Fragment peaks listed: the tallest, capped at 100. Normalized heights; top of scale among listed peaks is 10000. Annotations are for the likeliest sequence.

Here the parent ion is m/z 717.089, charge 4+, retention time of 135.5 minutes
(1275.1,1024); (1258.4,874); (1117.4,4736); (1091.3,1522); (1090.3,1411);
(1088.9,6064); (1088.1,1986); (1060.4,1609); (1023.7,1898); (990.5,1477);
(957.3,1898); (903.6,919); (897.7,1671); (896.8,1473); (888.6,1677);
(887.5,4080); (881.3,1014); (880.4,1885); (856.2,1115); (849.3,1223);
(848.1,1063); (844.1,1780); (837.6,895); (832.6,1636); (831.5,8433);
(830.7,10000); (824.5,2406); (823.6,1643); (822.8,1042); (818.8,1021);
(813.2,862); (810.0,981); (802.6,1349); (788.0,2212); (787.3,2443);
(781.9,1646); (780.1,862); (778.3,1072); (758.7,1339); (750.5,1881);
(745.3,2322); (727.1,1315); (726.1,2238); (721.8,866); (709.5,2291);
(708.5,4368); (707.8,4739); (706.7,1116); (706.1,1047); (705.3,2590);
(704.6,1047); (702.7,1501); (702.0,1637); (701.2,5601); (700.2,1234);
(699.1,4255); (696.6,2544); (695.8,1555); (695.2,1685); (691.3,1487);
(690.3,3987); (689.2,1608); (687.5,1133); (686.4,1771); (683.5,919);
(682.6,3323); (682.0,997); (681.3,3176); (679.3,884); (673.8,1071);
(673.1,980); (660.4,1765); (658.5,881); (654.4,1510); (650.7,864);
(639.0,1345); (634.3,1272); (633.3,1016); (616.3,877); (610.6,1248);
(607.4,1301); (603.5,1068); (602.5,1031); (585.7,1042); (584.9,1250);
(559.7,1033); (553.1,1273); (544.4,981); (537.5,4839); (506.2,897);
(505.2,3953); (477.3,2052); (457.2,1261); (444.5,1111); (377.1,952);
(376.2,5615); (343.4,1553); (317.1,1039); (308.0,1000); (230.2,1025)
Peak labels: a1 or y3^2 (317.1) | y1 (376.2) | y1 isotope (377.1) | y2 (505.2) | y2 isotope (506.2) | b4 or y3-NH3 (616.3) | y3 (633.3) | y4 (690.3) | y4 isotope (691.3) | b11^2 (695.8) | b13^2 (824.5) | b7 (887.5) | b7 isotope (888.6) | y13^2 (896.8) | b17^2 (1088.9) | b18^2 (1117.4)
Hits:
1) [TMT6plex]-DAAEAEAWMGEQELHMM[Oxidation]GQEK[TMT6plex] | likely
2) [TMT6plex]-DAAEAEAWMGEQELHM[Oxidation]MGQEK[TMT6plex] | unlikely
Precursor neutral mass: 2864.327 Da

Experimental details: Organisms in this study: Homo sapiens and Mus musculus. The sample: material: hippocampus; tmt channels: Ubqln2 knockout and wild type littermates mixed; method: TMT10-plex SPS-MS3, Orbitrap Fusion; fraction: 8. The protease used was trypsin. Acquired with CID fragmentation. Fragments were measured at unit resolution, so match them within 0.5 m/z.